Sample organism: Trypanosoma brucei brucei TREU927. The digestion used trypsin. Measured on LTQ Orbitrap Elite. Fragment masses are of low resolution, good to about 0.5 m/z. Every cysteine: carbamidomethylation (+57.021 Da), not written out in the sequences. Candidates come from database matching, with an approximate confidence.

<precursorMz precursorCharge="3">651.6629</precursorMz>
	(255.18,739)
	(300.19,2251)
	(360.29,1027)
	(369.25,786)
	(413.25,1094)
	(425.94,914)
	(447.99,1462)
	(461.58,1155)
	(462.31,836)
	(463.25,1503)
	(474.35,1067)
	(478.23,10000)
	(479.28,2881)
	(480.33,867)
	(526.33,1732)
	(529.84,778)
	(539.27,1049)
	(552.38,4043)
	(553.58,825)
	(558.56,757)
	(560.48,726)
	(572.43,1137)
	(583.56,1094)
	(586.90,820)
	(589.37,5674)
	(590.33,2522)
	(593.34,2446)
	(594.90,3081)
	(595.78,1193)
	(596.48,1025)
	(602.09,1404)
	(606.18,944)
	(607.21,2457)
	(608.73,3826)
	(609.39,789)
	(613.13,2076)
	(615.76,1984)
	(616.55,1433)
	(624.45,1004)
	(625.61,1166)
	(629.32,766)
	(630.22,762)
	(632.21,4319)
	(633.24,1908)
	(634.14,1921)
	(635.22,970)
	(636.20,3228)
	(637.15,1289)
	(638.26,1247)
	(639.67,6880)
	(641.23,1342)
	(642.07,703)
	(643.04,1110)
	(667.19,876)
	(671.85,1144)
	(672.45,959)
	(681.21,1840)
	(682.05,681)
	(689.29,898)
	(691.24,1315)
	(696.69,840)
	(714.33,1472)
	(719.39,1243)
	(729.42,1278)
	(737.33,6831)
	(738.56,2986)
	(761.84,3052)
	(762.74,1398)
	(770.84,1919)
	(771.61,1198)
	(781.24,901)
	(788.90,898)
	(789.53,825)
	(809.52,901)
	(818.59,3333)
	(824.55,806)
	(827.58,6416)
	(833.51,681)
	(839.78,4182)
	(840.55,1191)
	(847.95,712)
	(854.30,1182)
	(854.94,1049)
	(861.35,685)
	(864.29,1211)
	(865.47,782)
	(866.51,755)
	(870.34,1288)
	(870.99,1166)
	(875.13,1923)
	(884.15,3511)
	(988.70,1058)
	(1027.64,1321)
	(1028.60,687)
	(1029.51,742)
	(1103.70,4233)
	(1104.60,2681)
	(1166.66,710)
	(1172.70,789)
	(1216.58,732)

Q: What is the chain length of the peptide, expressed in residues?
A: The peptide is 18 residues long.

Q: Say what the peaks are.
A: b3 = 300.19, y7^2 = 369.25, b4 = 413.25, y4 = 478.23, y4 isotope = 479.28, b5 = 526.33, b10^2 = 552.38, y5 = 593.34, b11^2 = 608.73, y13^2 = 714.33, b14-H2O^2 = 729.42, y7 = 737.33, y14^2 = 770.84, b15^2 = 788.90, y15-H2O^2 = 818.59, y15^2 = 827.58, y16^2 = 884.15, b10 = 1103.70, b10 isotope = 1104.60, b11 = 1216.58

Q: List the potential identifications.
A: DALLLHPDIDLSGDTMAR
Estimated confidence: confident, 99%
Other candidates: none in contention

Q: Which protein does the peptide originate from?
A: DRBM domain-containing protein (Tb03.28C22.80, Q57WD9), residues 722 to 739.

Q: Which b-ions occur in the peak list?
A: b3, b4, b5, b10, b11 and b15.